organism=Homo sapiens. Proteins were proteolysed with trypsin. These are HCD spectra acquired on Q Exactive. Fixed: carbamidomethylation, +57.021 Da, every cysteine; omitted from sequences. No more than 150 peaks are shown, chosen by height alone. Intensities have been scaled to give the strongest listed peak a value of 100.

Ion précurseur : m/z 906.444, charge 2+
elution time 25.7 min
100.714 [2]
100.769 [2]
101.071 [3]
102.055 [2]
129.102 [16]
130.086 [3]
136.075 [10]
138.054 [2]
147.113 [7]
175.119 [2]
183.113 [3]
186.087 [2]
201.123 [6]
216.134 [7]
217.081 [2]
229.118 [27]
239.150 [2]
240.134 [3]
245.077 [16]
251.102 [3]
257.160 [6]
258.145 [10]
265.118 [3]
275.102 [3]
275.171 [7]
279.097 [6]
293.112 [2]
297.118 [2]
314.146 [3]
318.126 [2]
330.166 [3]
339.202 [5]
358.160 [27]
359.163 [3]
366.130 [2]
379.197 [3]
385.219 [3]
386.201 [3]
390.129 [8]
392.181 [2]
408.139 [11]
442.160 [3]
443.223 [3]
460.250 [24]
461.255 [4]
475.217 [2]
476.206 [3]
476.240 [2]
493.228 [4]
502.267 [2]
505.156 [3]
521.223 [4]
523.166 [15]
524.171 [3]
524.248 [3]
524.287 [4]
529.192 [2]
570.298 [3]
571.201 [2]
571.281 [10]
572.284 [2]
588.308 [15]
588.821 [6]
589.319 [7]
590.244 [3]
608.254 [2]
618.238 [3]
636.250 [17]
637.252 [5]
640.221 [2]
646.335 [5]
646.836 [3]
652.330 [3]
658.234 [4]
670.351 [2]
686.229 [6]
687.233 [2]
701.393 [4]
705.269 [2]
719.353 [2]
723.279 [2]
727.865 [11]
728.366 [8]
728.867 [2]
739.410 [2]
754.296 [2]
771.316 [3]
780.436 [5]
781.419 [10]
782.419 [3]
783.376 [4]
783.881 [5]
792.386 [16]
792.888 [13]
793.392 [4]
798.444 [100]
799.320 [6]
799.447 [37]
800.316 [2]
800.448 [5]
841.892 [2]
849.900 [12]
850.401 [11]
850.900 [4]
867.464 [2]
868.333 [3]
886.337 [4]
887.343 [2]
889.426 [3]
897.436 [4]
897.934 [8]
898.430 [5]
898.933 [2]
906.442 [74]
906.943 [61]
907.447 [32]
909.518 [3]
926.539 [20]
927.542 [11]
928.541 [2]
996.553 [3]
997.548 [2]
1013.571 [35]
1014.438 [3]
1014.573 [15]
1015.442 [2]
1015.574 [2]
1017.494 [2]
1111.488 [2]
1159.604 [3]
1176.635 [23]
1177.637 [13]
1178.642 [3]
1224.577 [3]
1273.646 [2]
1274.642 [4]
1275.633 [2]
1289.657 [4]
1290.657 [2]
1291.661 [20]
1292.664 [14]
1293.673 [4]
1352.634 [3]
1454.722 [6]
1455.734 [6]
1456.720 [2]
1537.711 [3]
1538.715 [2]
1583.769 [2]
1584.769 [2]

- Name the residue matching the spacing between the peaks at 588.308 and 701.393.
  Peak-to-peak difference 113.085; matches leucine or isoleucine (L/I), residue mass 113.084.

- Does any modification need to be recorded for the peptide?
  No, none to report.

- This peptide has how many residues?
  15 residues long.

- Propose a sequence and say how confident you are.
  IDEYDYSKPIQGQQK, high

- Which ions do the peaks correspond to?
  798.444 -> y7 | 906.442 -> prec²⁺ | 906.943 -> prec²⁺+i | 799.447 -> y7+i | 1013.571 -> y9 | 907.447 -> prec²⁺+2i | 358.160 -> b3 | 229.118 -> b2 | 460.250 -> y4 | 1176.635 -> y10 | 1291.661 -> y11 | 926.539 -> y8 | 636.250 -> b5 | 129.102 -> y1-H2O | 245.077 -> int DE | 792.386 -> y13²⁺ | 523.166 -> int DEYD | 1014.573 -> y9+i | 588.308 -> y5 | 1292.664 -> y11+i | 792.888 -> y13²⁺+i | 1177.637 -> y10+i | 849.900 -> y14²⁺ | 850.401 -> y14²⁺+i | 727.865 -> y12²⁺ | 408.139 -> int DEY | 927.542 -> y8+i | 258.145 -> y2-NH3 | 781.419 -> y7-NH3 | 136.075 -> immonium Y | 571.281 -> y5-NH3 | 728.366 -> y12²⁺+i | 897.934 -> prec-NH3²⁺ | 390.129 -> int DEY-H2O | 147.113 -> y1 | 275.171 -> y2 | 589.319 -> y10²⁺+i | 216.134 -> int SK | 1455.734 -> y12+i | 201.123 -> a2 | 1454.722 -> y12 | 588.821 -> y10²⁺ | 257.160 -> y2-H2O | 279.097 -> int YD | 799.320 -> b6 | 646.335 -> y11²⁺ | 800.448 -> y7+2i | 898.430 -> prec-NH3²⁺+i | 637.252 -> b5+i | 339.202 -> int PIQ | 783.881 -> y13-NH3²⁺ | 521.223 -> b4 | 793.392 -> y13²⁺+2i | 850.900 -> y14²⁺+2i | 493.228 -> a4 | 897.436 -> prec-H2O²⁺ | 783.376 -> y13-H2O²⁺ | 461.255 -> y4+i | 701.393 -> y6 | 1293.673 -> y11+2i | 886.337 -> b7 | 1274.642 -> y11-NH3 | 130.086 -> y1-NH3 | 275.102 -> int EY-H2O | 1178.642 -> y10+2i | 101.071 -> immonium Q | 771.316 -> a6 | 265.118 -> int EY-CO | 646.836 -> y11²⁺+i | 996.553 -> y9-NH3 | 359.163 -> b3+i | 909.518 -> y8-NH3 | 1224.577 -> b10 | 618.238 -> b5-H2O | 442.160 -> int YDY | 385.219 -> y3-H2O | 314.146 -> int QGQ | 524.171 -> int DEYD+i | 386.201 -> y3-NH3 | 1537.711 -> b13 | 868.333 -> b7-H2O | 379.197 -> int YSK | 1352.634 -> b11 | 1014.438 -> b8 | 782.419 -> y7-NH3+i | 330.166 -> a3 | 443.223 -> y4-NH3 | 1159.604 -> y10-NH3 | 251.102 -> int YS | 293.112 -> int EY | 728.867 -> y12²⁺+2i | 102.055 -> immonium E | 1538.715 -> b13+i | 800.316 -> b6+i | 608.254 -> a5 | 186.087 -> int QG | 1015.574 -> y9+2i | 898.933 -> prec-NH3²⁺+2i | 1273.646 -> y11-H2O | 217.081 -> int DE-CO | 529.192 -> int YDYS | 887.343 -> b7+i | 572.284 -> y5-NH3+i | 1015.442 -> b8+i | 719.353 -> y12-NH3²⁺ | 1584.769 -> y13+i | 928.541 -> y8+2i | 997.548 -> y9-NH3+i | 1111.488 -> b9 | 571.201 -> int EYDY | 1583.769 -> y13 | 366.130 -> int DYS